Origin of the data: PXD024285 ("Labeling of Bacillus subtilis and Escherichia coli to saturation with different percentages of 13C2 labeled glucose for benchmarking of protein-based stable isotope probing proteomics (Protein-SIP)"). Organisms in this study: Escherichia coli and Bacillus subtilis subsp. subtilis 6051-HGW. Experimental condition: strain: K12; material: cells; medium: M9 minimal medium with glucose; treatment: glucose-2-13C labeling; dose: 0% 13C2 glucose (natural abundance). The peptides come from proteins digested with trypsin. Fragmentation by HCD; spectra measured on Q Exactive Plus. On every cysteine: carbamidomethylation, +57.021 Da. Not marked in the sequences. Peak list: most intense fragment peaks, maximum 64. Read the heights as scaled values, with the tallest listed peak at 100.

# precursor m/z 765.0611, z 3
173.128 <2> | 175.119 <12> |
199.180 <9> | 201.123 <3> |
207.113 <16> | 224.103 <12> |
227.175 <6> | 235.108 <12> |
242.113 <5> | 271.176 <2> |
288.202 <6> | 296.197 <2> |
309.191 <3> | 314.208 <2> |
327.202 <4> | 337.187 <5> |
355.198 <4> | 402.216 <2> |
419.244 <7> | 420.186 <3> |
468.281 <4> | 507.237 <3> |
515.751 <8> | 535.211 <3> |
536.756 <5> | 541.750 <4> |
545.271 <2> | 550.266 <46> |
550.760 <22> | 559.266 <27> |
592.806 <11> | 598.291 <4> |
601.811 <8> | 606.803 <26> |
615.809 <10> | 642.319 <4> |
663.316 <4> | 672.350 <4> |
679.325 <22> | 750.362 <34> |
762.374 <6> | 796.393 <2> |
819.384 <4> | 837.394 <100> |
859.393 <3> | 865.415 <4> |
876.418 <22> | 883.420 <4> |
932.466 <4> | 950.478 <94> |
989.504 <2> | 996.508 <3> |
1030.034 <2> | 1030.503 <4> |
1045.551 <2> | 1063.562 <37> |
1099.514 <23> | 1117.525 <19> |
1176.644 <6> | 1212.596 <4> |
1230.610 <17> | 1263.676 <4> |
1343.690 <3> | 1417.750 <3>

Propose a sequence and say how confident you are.
YAGQDKVNPGSIILSAEMMLR, confident

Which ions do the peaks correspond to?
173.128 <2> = int. SI-28 | 175.119 <12> = y1 |
199.180 <9> = int. II-28 | 201.123 <3> = int. SI |
207.113 <16> = a2 | 224.103 <12> = int. PGS-18 |
227.175 <6> = int. II | 235.108 <12> = b2 |
242.113 <5> = int. PGS | 271.176 <2> = y2-17 |
288.202 <6> = y2 | 296.197 <2> = int. SII-18 |
309.191 <3> = ? | 314.208 <2> = int. SII |
327.202 <4> = ? | 337.187 <5> = ? |
355.198 <4> = int. PGSI | 402.216 <2> = y3-17 |
419.244 <7> = y3 | 420.186 <3> = b4 |
468.281 <4> = int. PGSII | 507.237 <3> = b10-17^2+ |
515.751 <8> = b10^2+ | 535.211 <3> = b5 |
536.756 <5> = ? | 541.750 <4> = ? |
545.271 <2> = ? | 550.266 <46> = b11-18^2+ |
550.760 <22> = ? | 559.266 <27> = b11^2+ |
592.806 <11> = ? | 598.291 <4> = ? |
601.811 <8> = ? | 606.803 <26> = b12-18^2+ |
615.809 <10> = b12^2+ | 642.319 <4> = ? |
663.316 <4> = ? | 672.350 <4> = b13^2+ |
679.325 <22> = y5 | 750.362 <34> = y6 |
762.374 <6> = b7 | 796.393 <2> = ? |
819.384 <4> = y7-18 | 837.394 <100> = y7 |
859.393 <3> = b8-17 | 865.415 <4> = ? |
876.418 <22> = b8 | 883.420 <4> = ? |
932.466 <4> = y8-18 | 950.478 <94> = y8 |
989.504 <2> = ? | 996.508 <3> = ? |
1030.034 <2> = y19^2+ | 1030.503 <4> = ? |
1045.551 <2> = y9-18 | 1063.562 <37> = y9 |
1099.514 <23> = b11-18 | 1117.525 <19> = b11 |
1176.644 <6> = y10 | 1212.596 <4> = b12-18 |
1230.610 <17> = b12 | 1263.676 <4> = y11 |
1343.690 <3> = b13 | 1417.750 <3> = y13

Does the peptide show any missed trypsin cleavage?
1 left uncut: after K6.

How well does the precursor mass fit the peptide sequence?
Compared with the calculated m/z (765.0608), the error amounts to +0.4 ppm.

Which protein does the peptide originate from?
Isocitrate dehydrogenase [NADP] (icd, P08200, Escherichia coli), residues 345 to 365.

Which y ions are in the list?
y1, y2, y3, y5, y6, y7, y8, y9, y10, y11, y13 and y19.